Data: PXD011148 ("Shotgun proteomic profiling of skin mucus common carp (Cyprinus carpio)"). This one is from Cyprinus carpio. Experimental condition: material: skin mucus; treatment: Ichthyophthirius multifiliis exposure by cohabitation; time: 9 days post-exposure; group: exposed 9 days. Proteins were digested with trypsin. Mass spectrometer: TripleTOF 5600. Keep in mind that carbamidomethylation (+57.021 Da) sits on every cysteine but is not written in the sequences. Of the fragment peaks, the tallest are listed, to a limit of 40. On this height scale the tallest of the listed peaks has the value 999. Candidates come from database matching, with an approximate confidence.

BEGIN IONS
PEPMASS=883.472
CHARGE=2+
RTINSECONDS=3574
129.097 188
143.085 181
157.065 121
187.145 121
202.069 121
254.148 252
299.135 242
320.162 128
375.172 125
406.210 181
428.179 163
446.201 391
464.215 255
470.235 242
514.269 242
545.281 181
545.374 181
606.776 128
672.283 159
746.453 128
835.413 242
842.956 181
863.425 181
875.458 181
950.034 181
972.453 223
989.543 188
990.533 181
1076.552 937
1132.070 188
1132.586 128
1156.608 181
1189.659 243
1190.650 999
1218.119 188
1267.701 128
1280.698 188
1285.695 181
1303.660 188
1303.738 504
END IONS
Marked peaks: [(545.374, "y5"), (746.453, "y7"), (989.543, "y9"), (1189.659, "y11"), (143.085, "b2"), (464.215, "b5"), (299.135, "b4-H2O")]
Potential peptides:
  AASSFILSNESNTALLK (0.90)
Explained intensity: 15%
Bonds covered: 6 of 16
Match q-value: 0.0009
Measured neutral mass: 1764.929 Da
Residues whose order the peaks leave open: S3-F5, L7-S8, N9-E10, S11-N12, T13-K17